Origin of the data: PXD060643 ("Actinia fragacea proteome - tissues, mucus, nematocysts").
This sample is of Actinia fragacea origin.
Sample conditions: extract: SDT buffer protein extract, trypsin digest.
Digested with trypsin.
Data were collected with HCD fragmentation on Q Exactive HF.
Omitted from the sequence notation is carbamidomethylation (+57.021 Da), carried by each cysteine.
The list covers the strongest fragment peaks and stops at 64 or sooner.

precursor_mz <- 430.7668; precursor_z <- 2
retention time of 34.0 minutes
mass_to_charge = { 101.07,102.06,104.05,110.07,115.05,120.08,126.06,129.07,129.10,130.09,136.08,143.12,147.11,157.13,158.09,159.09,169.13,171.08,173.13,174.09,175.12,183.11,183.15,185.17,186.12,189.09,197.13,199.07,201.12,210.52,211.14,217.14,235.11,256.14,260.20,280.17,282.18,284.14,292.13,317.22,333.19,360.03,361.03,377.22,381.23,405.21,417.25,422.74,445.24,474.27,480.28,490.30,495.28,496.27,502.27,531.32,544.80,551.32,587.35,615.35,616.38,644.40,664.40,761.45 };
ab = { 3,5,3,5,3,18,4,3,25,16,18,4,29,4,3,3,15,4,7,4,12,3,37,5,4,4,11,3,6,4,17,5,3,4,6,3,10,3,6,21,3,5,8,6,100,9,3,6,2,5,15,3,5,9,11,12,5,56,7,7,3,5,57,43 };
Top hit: VPLAYGIK (confidence 99%)
Mods: none; Elemental formula: C42H69N9O10; Calculated mass: 859.5167 Da; Cleavages seen: 7 of 7; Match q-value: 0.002; Source protein: Elongation factor 1-beta (LOC116294457, A0A6P8HZ19); Protein positions: 179-186; Measured neutral mass: 859.519 Da; Stretches of unproven order: none
Peak labels: y1-H2O+ 129.10, y1-NH3+ 130.09, Imm-Y 136.08, y1+ 147.11, a2+ 169.13, internal-PL-CO 183.15, b2+ 197.13, internal-PL 211.14, internal-AY 235.11, y2+ 260.20, internal-PLA 282.18, internal-AYG 292.13, y3+ 317.22, y7++ 381.23, internal-LAYG 405.21, internal-PLAY 445.24, y4+ 480.28, internal-PLAYG 502.27, y5+ 551.32, internal-PLAYGI 615.35, y6+ 664.40, y7+ 761.45